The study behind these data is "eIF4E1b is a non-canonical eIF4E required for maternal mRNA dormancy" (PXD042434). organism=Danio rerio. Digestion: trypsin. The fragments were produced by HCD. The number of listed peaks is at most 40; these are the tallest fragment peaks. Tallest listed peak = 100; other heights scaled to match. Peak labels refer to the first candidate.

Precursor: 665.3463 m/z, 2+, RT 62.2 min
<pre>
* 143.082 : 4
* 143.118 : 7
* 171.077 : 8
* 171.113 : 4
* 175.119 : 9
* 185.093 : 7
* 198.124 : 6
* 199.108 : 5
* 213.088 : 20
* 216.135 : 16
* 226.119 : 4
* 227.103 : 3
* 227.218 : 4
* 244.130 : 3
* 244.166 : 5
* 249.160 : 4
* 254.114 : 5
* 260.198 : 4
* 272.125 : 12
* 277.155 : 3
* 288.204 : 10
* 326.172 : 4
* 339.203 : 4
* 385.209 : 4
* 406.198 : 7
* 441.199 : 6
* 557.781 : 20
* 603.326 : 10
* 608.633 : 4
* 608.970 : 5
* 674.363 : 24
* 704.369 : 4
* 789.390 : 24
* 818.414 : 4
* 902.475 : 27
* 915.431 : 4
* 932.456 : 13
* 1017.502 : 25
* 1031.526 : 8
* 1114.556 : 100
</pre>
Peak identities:
175.119 y1
288.204 y2
603.326 y4
674.363 y5
789.390 y6
902.475 y7
1017.502 y8
1114.556 y9
557.781 y9++
216.135 b2
198.124 b2-H2O
199.108 b2-NH3
185.093 int. PD-CO
213.088 int. PD
326.172 int. PDI
441.199 int. PDID
Rank 1: SKPDIDAWELR (likely) or SKPDLDAWELR (unlikely)
The sequence fits with Ile and with Leu.
Observed mass: 1328.678 Da